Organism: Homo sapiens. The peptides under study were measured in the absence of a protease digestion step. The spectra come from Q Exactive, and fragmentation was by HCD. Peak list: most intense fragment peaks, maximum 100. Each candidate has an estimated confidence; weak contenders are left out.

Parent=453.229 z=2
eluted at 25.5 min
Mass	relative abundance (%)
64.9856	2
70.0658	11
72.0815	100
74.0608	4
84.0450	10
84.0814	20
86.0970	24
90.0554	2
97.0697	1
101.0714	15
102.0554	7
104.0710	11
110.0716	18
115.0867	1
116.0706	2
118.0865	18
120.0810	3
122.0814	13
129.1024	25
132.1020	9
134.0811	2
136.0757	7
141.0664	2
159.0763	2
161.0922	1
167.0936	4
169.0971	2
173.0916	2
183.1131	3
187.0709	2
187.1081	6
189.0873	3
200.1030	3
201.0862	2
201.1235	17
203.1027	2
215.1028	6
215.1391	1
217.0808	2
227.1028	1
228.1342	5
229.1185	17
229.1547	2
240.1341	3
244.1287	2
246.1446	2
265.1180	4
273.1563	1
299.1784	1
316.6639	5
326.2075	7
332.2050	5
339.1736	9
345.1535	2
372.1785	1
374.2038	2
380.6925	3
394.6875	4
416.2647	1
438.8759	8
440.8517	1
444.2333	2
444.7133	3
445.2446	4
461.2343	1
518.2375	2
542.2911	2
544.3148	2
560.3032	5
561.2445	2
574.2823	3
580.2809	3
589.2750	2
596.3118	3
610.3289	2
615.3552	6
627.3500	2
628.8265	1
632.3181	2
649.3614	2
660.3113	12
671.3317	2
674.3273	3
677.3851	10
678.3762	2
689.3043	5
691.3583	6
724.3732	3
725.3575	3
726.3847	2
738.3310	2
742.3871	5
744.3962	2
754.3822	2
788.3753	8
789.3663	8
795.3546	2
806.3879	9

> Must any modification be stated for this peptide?
Modified: yes (oxidation on M3).

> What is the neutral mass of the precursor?
Mass (neutral) 904.443 Da, computed as (m/z − 1.00728) × 2.

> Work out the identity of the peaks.
imm V	72.0815
imm Q-NH3	84.0450
imm Q	101.0714
y1	118.0865
a2	187.1081
b2	215.1028
y2-H2O	228.1342
y2-NH3	229.1185
y2	246.1446
b7 2+	394.6875
precursor-NH3 2+	444.7133
b4	518.2375
y5	544.3148
b5	589.2750
b6-CH4SO	596.3118
a6	632.3181
b6	660.3113
y6-NH3	674.3273
y6	691.3583
b7-CH4SO	724.3732
y7-CH4SO	742.3871
b7	788.3753
y7-NH3	789.3663
y7	806.3879

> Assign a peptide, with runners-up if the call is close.
VDM[Oxidation]RAAQV, high